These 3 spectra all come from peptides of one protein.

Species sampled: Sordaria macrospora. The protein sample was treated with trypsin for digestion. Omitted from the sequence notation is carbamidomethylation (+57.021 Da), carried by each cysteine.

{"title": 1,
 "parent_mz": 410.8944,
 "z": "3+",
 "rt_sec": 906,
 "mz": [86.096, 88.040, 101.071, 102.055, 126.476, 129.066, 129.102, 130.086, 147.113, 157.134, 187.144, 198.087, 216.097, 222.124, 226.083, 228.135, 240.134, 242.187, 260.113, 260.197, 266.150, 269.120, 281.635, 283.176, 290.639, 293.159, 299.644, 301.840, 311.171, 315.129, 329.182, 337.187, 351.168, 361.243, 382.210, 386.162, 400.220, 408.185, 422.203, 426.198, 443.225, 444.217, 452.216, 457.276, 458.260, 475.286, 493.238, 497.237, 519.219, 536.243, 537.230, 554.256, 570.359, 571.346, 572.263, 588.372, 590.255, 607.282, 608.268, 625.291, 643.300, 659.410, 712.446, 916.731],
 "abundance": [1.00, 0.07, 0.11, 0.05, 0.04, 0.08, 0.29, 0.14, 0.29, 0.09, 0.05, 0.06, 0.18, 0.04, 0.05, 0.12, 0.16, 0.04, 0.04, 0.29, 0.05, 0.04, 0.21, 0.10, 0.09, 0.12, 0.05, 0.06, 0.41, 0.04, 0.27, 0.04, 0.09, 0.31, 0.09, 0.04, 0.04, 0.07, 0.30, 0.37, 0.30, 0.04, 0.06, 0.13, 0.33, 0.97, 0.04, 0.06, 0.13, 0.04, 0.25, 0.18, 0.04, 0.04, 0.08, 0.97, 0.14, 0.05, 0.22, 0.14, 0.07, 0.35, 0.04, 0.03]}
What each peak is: 147.11 = y(1) +K, 260.20 = y(2) +L, 361.24 = y(3) +T, 475.29 = y(4) +N, 588.37 = y(5) +L, 659.41 = y(6) +A, 329.18 = b(3) +EKA, 572.26 = b(5) +DQ, 643.30 = b(6) +A, 129.10 = y(1)-H2O, 130.09 = y(1)-NH3, 242.19 = y(2)-H2O, 457.28 = y(4)-H2O, 458.26 = y(4)-NH3, 570.36 = y(5)-H2O, 571.35 = y(5)-NH3, 240.13 = b(2)-H2O, 311.17 = b(3)-H2O, 426.20 = b(4)-H2O, 554.26 = b(5)-H2O, 625.29 = b(6)-H2O, 102.06 = a(1), 198.09 = int(NT-H2O), 216.10 = int(NT), 228.14 = int(LN), 315.13 = int(ADQ), 400.22 = int(ALNT), 443.23 = int(KADQ), 86.10 = imm. L/I, 88.04 = imm. D, 101.07 = imm. Q
Call: EKADQALNTLK
Certainty: 99%
Alternative assignments: -

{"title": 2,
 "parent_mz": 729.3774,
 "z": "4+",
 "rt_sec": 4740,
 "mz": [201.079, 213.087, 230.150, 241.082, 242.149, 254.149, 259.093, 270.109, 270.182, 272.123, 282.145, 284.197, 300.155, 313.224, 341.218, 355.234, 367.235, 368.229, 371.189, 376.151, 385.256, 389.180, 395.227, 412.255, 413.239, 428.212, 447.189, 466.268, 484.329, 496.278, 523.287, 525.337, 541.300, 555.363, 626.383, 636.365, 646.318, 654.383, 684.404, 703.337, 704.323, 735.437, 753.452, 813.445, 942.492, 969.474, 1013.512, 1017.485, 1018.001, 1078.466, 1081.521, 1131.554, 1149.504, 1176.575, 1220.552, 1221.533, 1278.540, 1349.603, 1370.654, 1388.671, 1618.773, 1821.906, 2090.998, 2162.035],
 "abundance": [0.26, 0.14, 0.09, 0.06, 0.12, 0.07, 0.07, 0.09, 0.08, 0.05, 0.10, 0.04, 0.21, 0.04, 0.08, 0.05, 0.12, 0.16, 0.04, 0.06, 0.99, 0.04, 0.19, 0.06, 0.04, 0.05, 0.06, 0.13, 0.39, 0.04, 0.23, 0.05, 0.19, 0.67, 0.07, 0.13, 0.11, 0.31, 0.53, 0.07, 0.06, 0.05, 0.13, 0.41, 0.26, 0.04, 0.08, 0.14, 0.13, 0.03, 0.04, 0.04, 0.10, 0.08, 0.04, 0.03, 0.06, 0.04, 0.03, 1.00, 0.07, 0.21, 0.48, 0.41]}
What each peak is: 385.26 = y(3) +PLR, 484.33 = y(4) +V, 555.36 = y(5) +A, 684.40 = y(6) +E, 813.45 = y(7) +E, 942.49 = y(8) +E, 1013.51 = y(9) +A, 1176.58 = y(10) +Y, 646.32 = y(11)^2+ +D, 1388.67 = y(12) +P, 1821.91 = y(16), 1017.49 = y(18)^2+ +PD, 2091.00 = y(19) +G, 2162.04 = y(20) +A, 1081.52 = y(20)^2+, 300.16 = b(3) +EAV, 413.24 = b(4) +L, 541.30 = b(6) +AG, 654.38 = b(7) +L, 753.45 = b(8) +V, 368.23 = y(3)-NH3, 1370.65 = y(12)-H2O, 282.15 = b(3)-H2O, 395.23 = b(4)-H2O, 466.27 = b(5)-H2O, 523.29 = b(6)-H2O, 636.37 = b(7)-H2O, 735.44 = b(8)-H2O, 626.38 = a(7), 213.09 = int(PD), 230.15 = int(TK), 241.08 = int(EE-H2O), 242.15 = int(LAG), 259.09 = int(EE), 270.11 = int(GPD), 270.18 = int(GLV), 284.20 = int(AVL), 341.22 = int(VLAG), 355.23 = int(AVLA), 376.15 = int(PDY), 447.19 = int(PDYA)
Call: EAVLAGLVAGPDGFTKPDYAEEEAVPLR
Certainty: 99%
Alternative assignments: -

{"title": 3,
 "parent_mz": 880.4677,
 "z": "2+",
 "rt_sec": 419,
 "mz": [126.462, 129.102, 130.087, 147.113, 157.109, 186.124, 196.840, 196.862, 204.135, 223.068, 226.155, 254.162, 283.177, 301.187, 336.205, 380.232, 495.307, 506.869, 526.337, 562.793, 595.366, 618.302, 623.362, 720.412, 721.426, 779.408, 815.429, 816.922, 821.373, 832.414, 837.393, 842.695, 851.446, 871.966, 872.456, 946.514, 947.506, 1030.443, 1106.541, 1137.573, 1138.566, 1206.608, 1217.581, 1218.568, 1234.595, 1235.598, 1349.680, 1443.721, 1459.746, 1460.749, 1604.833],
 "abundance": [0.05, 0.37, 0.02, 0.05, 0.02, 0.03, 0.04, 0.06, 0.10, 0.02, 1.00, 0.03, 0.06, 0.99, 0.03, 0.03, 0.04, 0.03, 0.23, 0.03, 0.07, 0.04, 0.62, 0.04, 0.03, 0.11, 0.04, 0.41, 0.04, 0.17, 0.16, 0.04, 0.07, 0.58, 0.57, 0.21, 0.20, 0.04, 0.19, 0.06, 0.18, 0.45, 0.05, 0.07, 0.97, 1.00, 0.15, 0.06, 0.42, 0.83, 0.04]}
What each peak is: 147.11 = y(1) +K, 204.14 = y(2) +G, 301.19 = y(3) +P, 526.34 = y(5) +PK, 1137.57 = y(10), 254.16 = b(2) +RP, 495.31 = b(4) +IQ, 623.36 = b(5) +Q, 720.41 = b(6) +P, 946.51 = b(8) +PE, 1106.54 = b(9) +C, 1234.60 = b(10) +Q, 1459.75 = b(12) +PK, 129.10 = y(1)-H2O, 130.09 = y(1)-NH3, 186.12 = y(2)-H2O, 283.18 = y(3)-H2O, 1217.58 = b(10)-NH3, 595.37 = a(5), 1206.61 = a(10), 226.16 = int(PK), 380.23 = int(PKPG), 1235.60 = b(10) M+1
Call: RPIQQPPECQPKPGK
Certainty: 99%
Alternative assignments: -

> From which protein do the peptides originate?
Fe-S cluster assembly protein DRE2 (SMACR_05572, A0A8S8ZBV5).

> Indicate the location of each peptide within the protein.
EAVLAGLVAGPDGFTKPDYAEEEAVPLR (119-146), RPIQQPPECQPKPGK (215-229), EKADQALNTLK (254-264).

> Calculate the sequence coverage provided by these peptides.
54 of 321 residues covered (17%).